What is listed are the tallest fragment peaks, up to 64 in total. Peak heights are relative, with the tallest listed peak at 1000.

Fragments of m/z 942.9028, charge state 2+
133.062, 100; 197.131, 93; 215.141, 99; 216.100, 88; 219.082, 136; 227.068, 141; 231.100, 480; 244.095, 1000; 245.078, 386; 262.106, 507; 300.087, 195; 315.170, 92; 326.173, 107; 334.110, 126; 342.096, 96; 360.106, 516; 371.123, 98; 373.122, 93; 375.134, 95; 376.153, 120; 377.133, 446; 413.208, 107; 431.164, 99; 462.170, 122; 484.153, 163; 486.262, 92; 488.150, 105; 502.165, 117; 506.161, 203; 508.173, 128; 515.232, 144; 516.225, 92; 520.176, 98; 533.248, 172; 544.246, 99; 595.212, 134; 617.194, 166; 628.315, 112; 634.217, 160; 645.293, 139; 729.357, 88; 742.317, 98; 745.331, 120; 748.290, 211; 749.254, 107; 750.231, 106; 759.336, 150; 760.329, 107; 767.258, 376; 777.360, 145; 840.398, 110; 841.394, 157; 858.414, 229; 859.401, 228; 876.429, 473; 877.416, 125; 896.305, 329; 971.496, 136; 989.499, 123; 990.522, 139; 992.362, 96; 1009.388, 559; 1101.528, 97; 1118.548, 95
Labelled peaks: 262.11 [y2], 377.13 [y3], 508.17 [y4], 595.21 [y5], 767.26 [y7], 896.31 [y8], 1009.39 [y9], 215.14 [b2], 777.36 [b7], 876.43 [b8], 989.50 [b9], 1118.55 [b10], 244.10 [y2-H2O], 245.08 [y2-NH3], 360.11 [y3-NH3], 749.25 [y7-H2O], 750.23 [y7-NH3], 992.36 [y9-NH3], 197.13 [b2-H2O], 326.17 [b3-H2O], 413.21 [b4-H2O], 544.25 [b5-H2O], 645.29 [b6-H2O], 759.34 [b7-H2O], 760.33 [b7-NH3], 858.41 [b8-H2O], 859.40 [b8-NH3], 971.50 [b9-H2O], 1101.53 [b10-NH3], 216.10 [internal TN], 219.08 [internal SM], 231.10 [internal TE], 315.17 [internal TNV], 334.11 [internal DSM], 375.13 [internal MDQ], 462.17 [internal SMDQ]
Top candidate: LTESMTNVLEGDSMDQD (prob. 0.99)
Mods: none
Error: +7.7 ppm
Intensity explained: 70%
Source protein: G protein-activated inward rectifier potassium channel 2 (KCNJ6, P48051)
Protein's organism: Homo sapiens
Measured neutral mass: 1883.791 Da

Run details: The sample material stems from Homo sapiens. Method used for fragmentation: HCD.